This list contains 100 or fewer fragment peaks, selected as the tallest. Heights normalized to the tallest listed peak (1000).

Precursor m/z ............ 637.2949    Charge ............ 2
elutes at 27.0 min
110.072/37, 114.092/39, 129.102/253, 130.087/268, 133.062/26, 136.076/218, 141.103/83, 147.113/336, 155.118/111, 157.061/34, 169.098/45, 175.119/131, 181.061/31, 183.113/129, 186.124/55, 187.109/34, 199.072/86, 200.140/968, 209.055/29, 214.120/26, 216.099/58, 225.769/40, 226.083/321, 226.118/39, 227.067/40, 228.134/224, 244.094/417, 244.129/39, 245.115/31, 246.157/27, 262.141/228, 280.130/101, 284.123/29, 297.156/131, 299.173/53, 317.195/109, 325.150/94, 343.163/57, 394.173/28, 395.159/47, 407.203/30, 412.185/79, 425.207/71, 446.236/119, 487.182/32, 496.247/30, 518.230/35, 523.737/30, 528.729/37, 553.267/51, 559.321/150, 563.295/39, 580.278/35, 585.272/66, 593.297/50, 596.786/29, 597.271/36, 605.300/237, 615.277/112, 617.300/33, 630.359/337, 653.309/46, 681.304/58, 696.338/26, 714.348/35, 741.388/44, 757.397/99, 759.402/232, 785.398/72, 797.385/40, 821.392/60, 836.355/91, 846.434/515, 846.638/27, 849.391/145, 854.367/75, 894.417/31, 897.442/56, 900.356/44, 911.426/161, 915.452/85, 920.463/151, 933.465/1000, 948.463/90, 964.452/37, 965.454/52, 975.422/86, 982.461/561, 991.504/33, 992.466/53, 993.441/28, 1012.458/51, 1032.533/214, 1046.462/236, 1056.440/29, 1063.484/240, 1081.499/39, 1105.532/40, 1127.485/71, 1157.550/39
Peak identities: none made
Rank 1: unidentified
Measured neutral mass: 1272.575 Da

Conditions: The proteins were cleaved with trypsin. How were the ions fragmented? By HCD.